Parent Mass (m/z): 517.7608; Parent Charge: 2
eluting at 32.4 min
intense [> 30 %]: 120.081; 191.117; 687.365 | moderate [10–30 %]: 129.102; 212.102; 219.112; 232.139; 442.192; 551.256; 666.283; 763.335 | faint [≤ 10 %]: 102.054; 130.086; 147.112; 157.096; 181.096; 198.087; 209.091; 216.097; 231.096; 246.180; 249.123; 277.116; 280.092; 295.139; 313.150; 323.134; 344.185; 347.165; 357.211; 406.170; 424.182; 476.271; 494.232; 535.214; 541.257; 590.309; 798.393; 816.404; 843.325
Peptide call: AFEPNTEVK
Est. probability: 99%
Modified residues: none
Molecular formula: C46H71N11O16
Theoretical neutral mass: 1033.5080 Da
Mass error: -0.9 ppm
Matched intensity: 76%
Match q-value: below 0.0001
From protein: Leucine-rich repeat domain-containing protein (HMPREF9195_01438, A0AA87NLN1)
Measured neutral mass: 1033.507 Da
Stretches of unproven order: A1-F2, T6-E7
Assigned peaks: 147.112 y(1); 246.180 y(2); 476.271 y(4); 590.309 y(5); 687.365 y(6); 344.185 y(6)++; 816.404 y(7); 219.112 b(2); 129.102 y(1)-H2O; 130.086 y(1)-NH3; 357.211 y(3)-H2O; 798.393 y(7)-H2O; 191.117 a(2); 198.087 internal NT-H2O; 212.102 internal PN; 216.097 internal NT; 231.096 internal TE; 249.123 internal FE-CO; 277.116 internal FE; 295.139 internal PNT-H2O; 313.150 internal PNT; 442.192 internal EPNT; 541.257 internal PNTEV; 102.054 immonium E; 120.081 immonium F

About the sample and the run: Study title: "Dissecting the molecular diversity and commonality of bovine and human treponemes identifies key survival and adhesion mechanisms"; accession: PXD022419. Conditions of this sample: material: cell pellet. Proteins were cut into peptides with trypsin. Acquisition was done on Q Exactive.